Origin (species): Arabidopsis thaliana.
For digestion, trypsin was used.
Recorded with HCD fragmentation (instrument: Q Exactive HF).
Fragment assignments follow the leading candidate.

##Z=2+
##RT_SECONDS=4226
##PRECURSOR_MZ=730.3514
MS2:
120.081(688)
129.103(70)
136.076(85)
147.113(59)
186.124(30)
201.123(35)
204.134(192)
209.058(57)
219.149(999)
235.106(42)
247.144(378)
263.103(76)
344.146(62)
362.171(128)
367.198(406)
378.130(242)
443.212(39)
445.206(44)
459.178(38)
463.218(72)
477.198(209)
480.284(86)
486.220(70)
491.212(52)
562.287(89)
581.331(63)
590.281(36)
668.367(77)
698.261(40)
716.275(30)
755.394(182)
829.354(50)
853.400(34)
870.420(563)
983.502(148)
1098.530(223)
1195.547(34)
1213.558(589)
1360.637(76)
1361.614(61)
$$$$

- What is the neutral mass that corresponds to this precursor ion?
  First m/z − 1.00728, then × 2: 1458.688 Da.

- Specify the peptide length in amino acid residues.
  The peptide is 13 residues long.

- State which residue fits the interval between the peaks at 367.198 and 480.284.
  The interval measures 113.086 and matches leucine or isoleucine (L/I), residue mass 113.084.

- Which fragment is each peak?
  m/z 120.081: Imm-F
m/z 129.103: y1-H2O
m/z 136.076: Imm-Y
m/z 147.113: y1
m/z 186.124: y2-H2O
m/z 204.134: y2
m/z 219.149: a2
m/z 235.106: int(FD-CO)
m/z 247.144: b2
m/z 263.103: int(FD)
m/z 344.146: int(DDI)
m/z 362.171: b3
m/z 367.198: y3
m/z 378.130: int(FDD)
m/z 477.198: b4
m/z 480.284: y4
m/z 491.212: int(FDDI)
m/z 562.287: a5
m/z 581.331: y5
m/z 590.281: b5
m/z 668.367: y6
m/z 755.394: y7
m/z 853.400: y8-NH3
m/z 870.420: y8
m/z 983.502: y9
m/z 1098.530: y10
m/z 1195.547: y11-H2O
m/z 1213.558: y11
m/z 1360.637: y12

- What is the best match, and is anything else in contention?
  * VFDDIDSSTIYGK (99%)

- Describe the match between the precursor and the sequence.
  The calculated m/z comes out at 730.3512, for an error of +0.3 ppm.

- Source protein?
  (thale cress) hypothetical protein (AT9943_LOCUS13890, A0A7G2ETH0), residues 740 to 752; it is shared, with other genes numbering 5.